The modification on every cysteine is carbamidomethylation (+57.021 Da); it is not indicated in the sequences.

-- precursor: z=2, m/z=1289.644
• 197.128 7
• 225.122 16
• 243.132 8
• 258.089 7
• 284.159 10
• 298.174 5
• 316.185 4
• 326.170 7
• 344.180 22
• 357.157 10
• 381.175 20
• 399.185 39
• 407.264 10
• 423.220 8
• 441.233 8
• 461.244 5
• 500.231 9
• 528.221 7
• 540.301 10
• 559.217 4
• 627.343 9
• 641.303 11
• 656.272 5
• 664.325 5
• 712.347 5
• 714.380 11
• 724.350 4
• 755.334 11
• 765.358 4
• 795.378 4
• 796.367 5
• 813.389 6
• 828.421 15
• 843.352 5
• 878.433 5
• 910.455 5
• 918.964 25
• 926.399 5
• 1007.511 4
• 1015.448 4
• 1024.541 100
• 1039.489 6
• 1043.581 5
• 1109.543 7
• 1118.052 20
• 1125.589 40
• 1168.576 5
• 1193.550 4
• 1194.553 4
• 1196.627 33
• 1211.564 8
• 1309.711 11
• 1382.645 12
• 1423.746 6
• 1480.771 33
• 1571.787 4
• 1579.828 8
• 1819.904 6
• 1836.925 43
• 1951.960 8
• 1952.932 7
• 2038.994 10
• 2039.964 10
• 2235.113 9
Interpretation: (+42.01)-TVTPVSDPCVGNLATPVNSGYFIK
Chance of being right: 99%
Elemental formula: C115H180N28O37S; Calculated mass: 2577.2785 Da; Share of listed intensity explained: 79%; Bonds covered: 15 of 23; Residues whose order the peaks leave open: T1-V2, S6-D7, P8-C9, P16-V17, S19-Y21, F22-K24
Peak annotations: y9 1024.541 | y17 1836.925 | y10 1125.589 | internal PVSD 399.185 | y14 1480.771 | y11 1196.627 | y17^2 918.964 | b3 344.180 | y21^2 1118.052 | b2-H2O 225.122 | y7 828.421 | b13 1382.645 | internal PCVGNL 641.303 | y6 714.380 | y12 1309.711 | b5 540.301 | y19 2038.994 | internal PCV 357.157 | y3 407.264 | internal PVS 284.159 | y21 2235.113 | b4-H2O 423.220 | b4 441.233 | y15 1579.828 | b2 243.132 | internal PV 197.128 | b3-H2O 326.170 | internal PC 258.089 | y21-NH3^2 1109.543 | internal PCVGN 528.221 | y13 1423.746 | y17-NH3 1819.904 | y8-NH3 910.455 | internal VTP 298.174 | internal PVSDPC 656.272 | y22^2 1168.576 | b7-H2O 724.350 | y9-NH3 1007.511 | a3 316.185

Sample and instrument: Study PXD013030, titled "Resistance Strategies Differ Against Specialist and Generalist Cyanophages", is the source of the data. Sample conditions: organism: Synechococcus; treatment: cyanophage infection. The proteins underwent trypsin digestion. Instrument used: Q Exactive. Fragmentation used: HCD.